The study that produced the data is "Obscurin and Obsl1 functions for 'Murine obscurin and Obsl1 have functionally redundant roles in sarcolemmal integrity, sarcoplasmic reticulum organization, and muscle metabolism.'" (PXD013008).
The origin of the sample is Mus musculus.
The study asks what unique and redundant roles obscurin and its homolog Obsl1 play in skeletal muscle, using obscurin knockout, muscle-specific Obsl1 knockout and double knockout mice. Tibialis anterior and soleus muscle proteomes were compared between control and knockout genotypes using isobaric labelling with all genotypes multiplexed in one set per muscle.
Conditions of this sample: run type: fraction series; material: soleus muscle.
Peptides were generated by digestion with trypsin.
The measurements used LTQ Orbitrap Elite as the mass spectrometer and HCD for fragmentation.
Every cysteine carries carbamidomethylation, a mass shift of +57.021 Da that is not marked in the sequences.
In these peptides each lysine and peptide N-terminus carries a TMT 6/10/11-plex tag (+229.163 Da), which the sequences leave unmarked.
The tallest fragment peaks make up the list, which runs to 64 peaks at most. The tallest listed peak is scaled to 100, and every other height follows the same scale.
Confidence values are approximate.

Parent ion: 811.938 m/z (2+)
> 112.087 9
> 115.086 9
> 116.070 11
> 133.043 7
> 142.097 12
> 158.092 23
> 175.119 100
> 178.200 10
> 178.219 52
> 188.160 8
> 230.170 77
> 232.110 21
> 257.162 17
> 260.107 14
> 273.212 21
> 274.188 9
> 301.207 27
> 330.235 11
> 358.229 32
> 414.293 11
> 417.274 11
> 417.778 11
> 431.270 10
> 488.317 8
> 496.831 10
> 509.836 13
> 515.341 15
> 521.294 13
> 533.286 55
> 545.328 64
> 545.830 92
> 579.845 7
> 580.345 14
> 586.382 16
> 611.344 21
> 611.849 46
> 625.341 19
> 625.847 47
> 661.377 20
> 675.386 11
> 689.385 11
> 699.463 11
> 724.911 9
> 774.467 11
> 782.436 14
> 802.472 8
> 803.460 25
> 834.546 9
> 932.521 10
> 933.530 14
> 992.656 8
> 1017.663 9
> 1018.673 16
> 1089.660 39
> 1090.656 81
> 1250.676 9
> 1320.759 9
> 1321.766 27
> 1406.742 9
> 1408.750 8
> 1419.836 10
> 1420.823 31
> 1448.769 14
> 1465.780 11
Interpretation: AITALNSESNFAR, 99%
Chemical formula: C67[13C]4H116N19[15N]O23; Backbone bonds with an ion: 6 of 12; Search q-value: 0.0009; Termini: one end was not made by the enzyme
Interpreted peaks:
- y1, 175.119
- b1, 301.207
- b2, 414.293
- b3, 515.341
- b4, 586.382
- b5, 699.463
- b12, 1448.769
- y1-NH3, 158.092
- a1, 273.212
- immonium R-NH3, 112.087
- cleaved tag, 230.170